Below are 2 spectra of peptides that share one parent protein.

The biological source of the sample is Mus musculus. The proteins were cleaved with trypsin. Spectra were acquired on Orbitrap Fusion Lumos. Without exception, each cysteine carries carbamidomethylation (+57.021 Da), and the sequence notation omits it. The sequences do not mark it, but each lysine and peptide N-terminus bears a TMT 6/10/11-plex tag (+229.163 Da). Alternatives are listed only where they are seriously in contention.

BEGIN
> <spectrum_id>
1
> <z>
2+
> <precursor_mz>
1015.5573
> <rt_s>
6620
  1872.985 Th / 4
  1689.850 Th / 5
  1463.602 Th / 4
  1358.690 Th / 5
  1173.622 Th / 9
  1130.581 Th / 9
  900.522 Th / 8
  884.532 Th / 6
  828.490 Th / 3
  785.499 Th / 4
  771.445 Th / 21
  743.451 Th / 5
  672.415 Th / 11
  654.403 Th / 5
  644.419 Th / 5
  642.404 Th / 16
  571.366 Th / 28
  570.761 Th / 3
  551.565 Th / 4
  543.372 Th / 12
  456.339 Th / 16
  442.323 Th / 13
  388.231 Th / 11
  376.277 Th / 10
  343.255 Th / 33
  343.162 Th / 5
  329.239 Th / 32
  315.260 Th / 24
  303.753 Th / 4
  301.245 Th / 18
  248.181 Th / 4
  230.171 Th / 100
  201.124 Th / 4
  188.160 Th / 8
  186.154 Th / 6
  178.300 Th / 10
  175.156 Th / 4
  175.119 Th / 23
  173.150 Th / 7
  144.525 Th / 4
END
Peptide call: LLSELDDASLQVENVR
ID confidence: 99%
Matched peaks: y1 175.119, y3 388.231, y10 1130.581, y12 1358.690, b1 343.255, b2 456.339, b3 543.372, b4 672.415, b5 785.499, b6 900.522, b9 1173.622, b4-H2O 654.403, a1 315.260, a4 644.419, internal VEN 343.162, cleaved tag 230.171

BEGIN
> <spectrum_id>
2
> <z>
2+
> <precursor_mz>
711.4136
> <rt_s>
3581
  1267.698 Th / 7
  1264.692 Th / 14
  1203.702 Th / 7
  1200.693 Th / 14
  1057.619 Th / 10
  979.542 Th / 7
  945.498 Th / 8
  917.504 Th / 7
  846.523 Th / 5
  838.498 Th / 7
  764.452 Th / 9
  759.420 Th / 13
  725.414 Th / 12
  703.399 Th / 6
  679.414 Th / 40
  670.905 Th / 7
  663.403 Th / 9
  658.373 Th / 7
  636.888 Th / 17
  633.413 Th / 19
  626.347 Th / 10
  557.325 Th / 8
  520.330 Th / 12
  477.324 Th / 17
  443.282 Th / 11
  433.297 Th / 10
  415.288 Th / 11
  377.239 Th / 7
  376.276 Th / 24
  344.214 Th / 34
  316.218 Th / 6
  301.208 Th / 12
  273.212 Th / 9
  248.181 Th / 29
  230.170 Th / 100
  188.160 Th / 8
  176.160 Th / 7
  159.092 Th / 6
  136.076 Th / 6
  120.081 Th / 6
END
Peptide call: NVNTTWTK
ID confidence: 99%
Matched peaks: y1 376.276, y2 477.324, y3 663.403, y4 764.452, y6 979.542, b1 344.214, b2 443.282, b3 557.325, b4 658.373, b5 759.420, b6 945.498, a1 316.218, a2 415.288, a6 917.504, imm. W 159.092, cleaved tag 230.170

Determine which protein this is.
Utrophin (Utrn, E9Q6R7).